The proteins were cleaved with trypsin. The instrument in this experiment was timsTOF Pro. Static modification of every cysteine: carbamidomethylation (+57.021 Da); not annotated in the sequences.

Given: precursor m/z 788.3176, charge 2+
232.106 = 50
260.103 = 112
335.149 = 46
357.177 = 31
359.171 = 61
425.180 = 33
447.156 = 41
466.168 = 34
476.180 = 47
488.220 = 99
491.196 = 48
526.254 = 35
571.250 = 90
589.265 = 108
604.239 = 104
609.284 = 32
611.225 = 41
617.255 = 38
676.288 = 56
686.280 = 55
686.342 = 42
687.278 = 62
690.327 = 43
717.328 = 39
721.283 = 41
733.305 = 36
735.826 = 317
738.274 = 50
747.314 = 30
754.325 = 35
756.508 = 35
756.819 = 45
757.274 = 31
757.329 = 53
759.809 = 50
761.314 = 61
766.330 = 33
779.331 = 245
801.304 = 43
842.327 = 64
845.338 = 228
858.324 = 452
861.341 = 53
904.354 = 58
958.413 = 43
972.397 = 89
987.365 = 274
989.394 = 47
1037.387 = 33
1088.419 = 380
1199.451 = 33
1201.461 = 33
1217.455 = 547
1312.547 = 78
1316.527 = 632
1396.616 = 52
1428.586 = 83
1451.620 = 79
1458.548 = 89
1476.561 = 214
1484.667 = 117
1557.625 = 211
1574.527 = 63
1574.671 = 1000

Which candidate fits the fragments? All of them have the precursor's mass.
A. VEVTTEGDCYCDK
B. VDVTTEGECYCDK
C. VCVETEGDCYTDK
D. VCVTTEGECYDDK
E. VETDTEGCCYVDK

C, VCVETEGDCYTDK. In terms of matched b and y ions, the counts are 1 for A, 2 for B, 13 for C, 6 for D and 1 for E.

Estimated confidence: 99%
Peak annotations: b2 at 260.103 | b3 at 359.171 | b4 at 488.220 | y4 at 526.254 | b5-18 at 571.250 | b5 at 589.265 | y5 at 686.280 | b7-18 at 757.329 | y6 at 801.304 | y7 at 858.324 | y8 at 987.365 | y9 at 1088.419 | y10-18 at 1199.451 | y10 at 1217.455 | y11 at 1316.527 | y12-18 at 1458.548 | y12 at 1476.561